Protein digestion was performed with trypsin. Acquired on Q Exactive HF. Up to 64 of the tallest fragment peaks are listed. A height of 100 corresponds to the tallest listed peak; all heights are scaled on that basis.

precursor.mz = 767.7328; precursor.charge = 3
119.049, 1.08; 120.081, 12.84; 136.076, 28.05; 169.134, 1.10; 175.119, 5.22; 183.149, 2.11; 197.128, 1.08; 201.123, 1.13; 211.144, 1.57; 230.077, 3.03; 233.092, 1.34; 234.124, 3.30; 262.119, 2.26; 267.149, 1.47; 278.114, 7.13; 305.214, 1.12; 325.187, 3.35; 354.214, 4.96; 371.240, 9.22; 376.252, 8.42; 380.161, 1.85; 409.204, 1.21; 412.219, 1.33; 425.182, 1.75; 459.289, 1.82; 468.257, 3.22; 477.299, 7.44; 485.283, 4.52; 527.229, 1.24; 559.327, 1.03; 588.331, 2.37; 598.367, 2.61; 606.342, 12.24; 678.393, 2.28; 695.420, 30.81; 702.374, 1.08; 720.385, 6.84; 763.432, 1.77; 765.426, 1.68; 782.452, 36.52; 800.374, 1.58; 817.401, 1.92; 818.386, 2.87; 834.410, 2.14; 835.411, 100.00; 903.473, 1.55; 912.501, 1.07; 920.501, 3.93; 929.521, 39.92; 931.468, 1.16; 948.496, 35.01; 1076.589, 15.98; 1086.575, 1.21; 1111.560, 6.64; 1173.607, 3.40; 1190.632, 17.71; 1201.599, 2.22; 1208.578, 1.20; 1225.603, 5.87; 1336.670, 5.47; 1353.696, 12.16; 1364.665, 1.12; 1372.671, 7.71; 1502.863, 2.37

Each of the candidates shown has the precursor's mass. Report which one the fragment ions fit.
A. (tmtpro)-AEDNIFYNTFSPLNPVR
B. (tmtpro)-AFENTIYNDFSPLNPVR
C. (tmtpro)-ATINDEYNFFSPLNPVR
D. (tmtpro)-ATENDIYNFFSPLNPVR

Final answer: D, (tmtpro)-ATENDIYNFFSPLNPVR.

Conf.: high, 99%
Peak assignments: 175.119 -> y(1); 371.240 -> y(3); 485.283 -> y(4); 598.367 -> y(5); 695.420 -> y(6); 782.452 -> y(7); 929.521 -> y(8); 1076.589 -> y(9); 1190.632 -> y(10); 1353.696 -> y(11); 376.252 -> b(1); 477.299 -> b(2); 606.342 -> b(3); 720.385 -> b(4); 835.411 -> b(5); 948.496 -> b(6); 1111.560 -> b(7); 1225.603 -> b(8); 1372.671 -> b(9); 354.214 -> y(3)-NH3; 468.257 -> y(4)-NH3; 678.393 -> y(6)-NH3; 765.426 -> y(7)-NH3; 912.501 -> y(8)-NH3; 1173.607 -> y(10)-NH3; 1336.670 -> y(11)-NH3; 459.289 -> b(2)-H2O; 588.331 -> b(3)-H2O; 702.374 -> b(4)-H2O; 817.401 -> b(5)-H2O; 818.386 -> b(5)-NH3; 931.468 -> b(6)-NH3; 1208.578 -> b(8)-NH3; 920.501 -> a(6); 169.134 -> int PV-CO; 183.149 -> int PL-CO; 197.128 -> int PV; 211.144 -> int PL; 230.077 -> int ND; 234.124 -> int NF-CO; 262.119 -> int NF; 278.114 -> int YN; 325.187 -> int PLN; 412.219 -> int SPLN; 425.182 -> int YNF; 120.081 -> imm F; 136.076 -> imm Y; 305.214 -> cleaved tag